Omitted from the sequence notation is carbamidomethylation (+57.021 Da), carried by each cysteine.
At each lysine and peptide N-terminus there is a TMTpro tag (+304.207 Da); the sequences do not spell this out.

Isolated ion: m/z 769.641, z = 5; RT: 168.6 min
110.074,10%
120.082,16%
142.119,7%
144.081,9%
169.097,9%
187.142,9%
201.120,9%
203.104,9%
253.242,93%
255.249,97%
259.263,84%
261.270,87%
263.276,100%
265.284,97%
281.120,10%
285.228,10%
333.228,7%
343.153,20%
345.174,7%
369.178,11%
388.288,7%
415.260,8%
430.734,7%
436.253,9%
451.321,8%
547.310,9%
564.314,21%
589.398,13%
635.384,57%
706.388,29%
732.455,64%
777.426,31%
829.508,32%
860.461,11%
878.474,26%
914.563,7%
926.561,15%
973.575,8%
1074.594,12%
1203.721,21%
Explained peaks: y5++ (415.260); b1 (436.253); y1 (451.321); b2 (564.314); int GVK (589.398); b4 (706.388); y4 (732.455); b5 (777.426); y5 (829.508); b6-H2O (860.461); b6 (878.474); y6 (926.561); b8-H2O (1074.594)
ID: MQAAATLTEVANGIESLGVKPDLPPPPSK - good
Formula: C153[13C]21H290N36[15N]6O51S
Intensity explained: 25%
Bonds covered: 9 of 28
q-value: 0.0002
Precursor neutral mass: 3843.169 Da

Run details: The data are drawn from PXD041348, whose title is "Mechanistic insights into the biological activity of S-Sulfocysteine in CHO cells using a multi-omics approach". The sample was obtained from Cricetulus griseus. The digestion used trypsin. Acquired on timsTOF Pro.